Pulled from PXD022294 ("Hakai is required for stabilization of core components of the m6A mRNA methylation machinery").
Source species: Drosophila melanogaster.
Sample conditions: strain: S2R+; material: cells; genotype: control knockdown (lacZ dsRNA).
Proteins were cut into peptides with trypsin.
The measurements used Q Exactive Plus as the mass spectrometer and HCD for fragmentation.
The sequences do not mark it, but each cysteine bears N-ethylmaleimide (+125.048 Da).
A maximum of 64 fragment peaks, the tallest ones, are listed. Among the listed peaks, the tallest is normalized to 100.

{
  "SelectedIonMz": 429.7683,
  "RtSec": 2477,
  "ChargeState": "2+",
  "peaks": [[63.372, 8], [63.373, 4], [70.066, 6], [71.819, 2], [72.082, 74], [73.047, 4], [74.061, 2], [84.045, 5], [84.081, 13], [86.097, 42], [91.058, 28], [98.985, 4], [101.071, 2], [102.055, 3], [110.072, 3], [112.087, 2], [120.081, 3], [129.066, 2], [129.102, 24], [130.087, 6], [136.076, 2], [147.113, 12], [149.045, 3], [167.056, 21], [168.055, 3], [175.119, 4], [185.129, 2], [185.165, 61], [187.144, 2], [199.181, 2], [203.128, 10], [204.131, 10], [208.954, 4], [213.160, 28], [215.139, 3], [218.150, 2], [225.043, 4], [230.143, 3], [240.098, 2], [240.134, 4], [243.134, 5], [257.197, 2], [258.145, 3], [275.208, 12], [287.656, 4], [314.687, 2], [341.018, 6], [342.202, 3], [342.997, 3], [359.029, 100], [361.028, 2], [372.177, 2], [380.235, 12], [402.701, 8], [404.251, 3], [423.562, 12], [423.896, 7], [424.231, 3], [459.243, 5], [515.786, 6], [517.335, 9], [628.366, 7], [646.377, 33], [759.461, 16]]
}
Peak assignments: 72.082 -> imm. V; 84.045 -> imm. E-H2O; 84.081 -> imm. K-NH3; 86.097 -> imm. L/I; 102.055 -> imm. E; 129.102 -> y1-H2O; 130.087 -> y1-NH3; 147.113 -> y1; 185.165 -> a2; 213.160 -> b2; 215.139 -> internal LE-CO; 240.134 -> internal EK-H2O; 243.134 -> internal LE; 257.197 -> y2-H2O; 258.145 -> internal EK; 275.208 -> y2; 314.687 -> y5-H2O^2+; 342.202 -> b3; 372.177 -> internal ELE; 380.235 -> y6^2+; 404.251 -> y3; 517.335 -> y4; 628.366 -> y5-H2O; 646.377 -> y5; 759.461 -> y6
Top hit: VLELEKK - 99%
Calculated mass: 857.5222 Da
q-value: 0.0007
Source protein: Myosin heavy chain, non-muscle (zip, Q99323)
Observed mass: 857.522 Da